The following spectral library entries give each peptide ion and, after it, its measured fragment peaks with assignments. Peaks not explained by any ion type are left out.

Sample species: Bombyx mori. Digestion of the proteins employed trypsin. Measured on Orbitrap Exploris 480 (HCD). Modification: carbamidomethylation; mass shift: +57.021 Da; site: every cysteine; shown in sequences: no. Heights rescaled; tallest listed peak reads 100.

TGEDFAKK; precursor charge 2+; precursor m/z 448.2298
101.11	4	imm K
102.06	29	imm E
120.08	15	imm F
129.10	100	y1-18
130.09	29	y1-17
131.08	21	a2
141.07	9	b2-18
147.11	61	y1
159.08	41	b2
270.11	5	b3-18
275.21	16	y2
302.10	7	int GED
346.24	8	y3
403.14	4	b4
493.32	10	y4
608.34	19	y5
737.39	17	y6
776.39	5	y7-18
794.41	34	y7
Conf.: confident

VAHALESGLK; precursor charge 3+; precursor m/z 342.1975
110.07	91	imm H
129.10	83	y1-18
130.09	66	y1-17
143.12	13	a2
147.11	100	y1
159.11	4	y3^2+
171.11	6	b2
260.20	16	y2
274.10	5	int ESG
280.14	31	int AHA
308.17	40	b3
317.22	22	y3
322.19	9	int HAL
379.21	26	b4
386.24	5	y4-18
393.22	10	int AHAL
404.25	48	y4
418.74	6	y8-18^2+
427.74	15	y8^2+
451.23	5	int HALE
463.26	6	y9^2+
464.30	4	a5
492.30	13	b5
515.29	13	y5-18
533.30	17	y5
646.38	12	y6
699.41	8	y7-18
717.42	38	y7
Conf.: confident

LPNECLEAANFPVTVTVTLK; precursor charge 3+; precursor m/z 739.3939
183.15	24	a2
211.14	17	b2
260.20	13	y2
280.17	13	int PVT-18
298.18	17	int PVT
361.25	18	y3
397.24	12	int PVTV
479.31	23	y9^2+
561.37	23	y5
614.26	28	b5
660.43	15	y6
727.35	16	b6
745.42	16	y14^2+
761.48	64	y7
856.39	43	b7
860.55	34	y8
927.43	31	b8
957.60	100	y9
998.47	27	b9
1112.51	30	b10
1259.58	17	b11
Conf.: confident

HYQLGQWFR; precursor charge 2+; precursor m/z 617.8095
136.08	76	imm Y
158.09	12	y1-17
159.09	15	imm W
175.12	38	y1
273.13	88	a2
299.17	8	int QLG
301.13	64	b2
305.16	6	y2-17
322.19	6	y2
411.18	32	b3-18
429.19	9	b3
508.26	7	y3
693.34	43	y5
806.43	42	y6
917.47	21	y7-17
934.49	100	y7
1097.55	91	y8
Conf.: confident

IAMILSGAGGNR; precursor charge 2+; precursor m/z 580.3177
129.07	3	int GA
129.11	2	imm R
157.13	24	a2
158.09	3	y1-17
175.09	4	int AM-28
175.12	14	y1
185.13	60	b2
199.18	5	int IL-28
201.12	10	int LS
203.09	8	int AM
217.14	28	int MI-28
227.18	5	int IL
245.13	12	int MI
316.17	47	b3
358.22	2	int MIL
401.26	10	a4
403.20	10	y4
429.25	10	b4
474.24	5	y5
531.26	37	y6
600.29	3	y7-18
601.27	5	y7-17
618.30	90	y7
713.37	4	y8-18
714.36	5	y8-17
731.38	100	y8
844.47	33	y9
975.51	26	y10
1046.54	14	y11
Conf.: confident